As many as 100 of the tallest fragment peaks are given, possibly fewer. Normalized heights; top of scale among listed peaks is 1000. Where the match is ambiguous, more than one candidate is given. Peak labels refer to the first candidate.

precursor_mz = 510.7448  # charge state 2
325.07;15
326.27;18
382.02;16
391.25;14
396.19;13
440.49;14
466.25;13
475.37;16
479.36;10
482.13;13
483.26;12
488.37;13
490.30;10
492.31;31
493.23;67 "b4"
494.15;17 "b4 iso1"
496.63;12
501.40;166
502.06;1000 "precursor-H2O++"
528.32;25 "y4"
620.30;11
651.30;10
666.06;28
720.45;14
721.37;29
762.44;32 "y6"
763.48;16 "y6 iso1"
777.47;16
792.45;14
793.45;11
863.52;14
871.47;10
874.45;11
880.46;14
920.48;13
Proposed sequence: EEAYHMLK
Assignment confidence: 90%
Calculated mass: 1019.4746 Da; Precursor error: +0.4 ppm; Explained intensity: 67%; Backbone bonds with an ion: 2 of 7; Order taken from the database: A3-Y4, H5-K8

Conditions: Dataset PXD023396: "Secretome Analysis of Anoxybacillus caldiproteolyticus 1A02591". The sample was sourced from Thermaerobacillus caldiproteolyticus. Recorded for this sample: strain: 1A02591; material: culture supernatant (secretome); medium: casein medium (0.3% casein, 0.2% yeast extract, artificial seawater, pH 7.5); time: 12 h growth at 55°C; extract: TCA/acetone precipitated proteins, trypsin digest; genome: JAEILW000000000. Enzyme: trypsin. Mass spectrometer: LTQ Orbitrap Elite. Fragmentation method: CID. Fragments were measured at unit resolution, so match them within 0.5 m/z.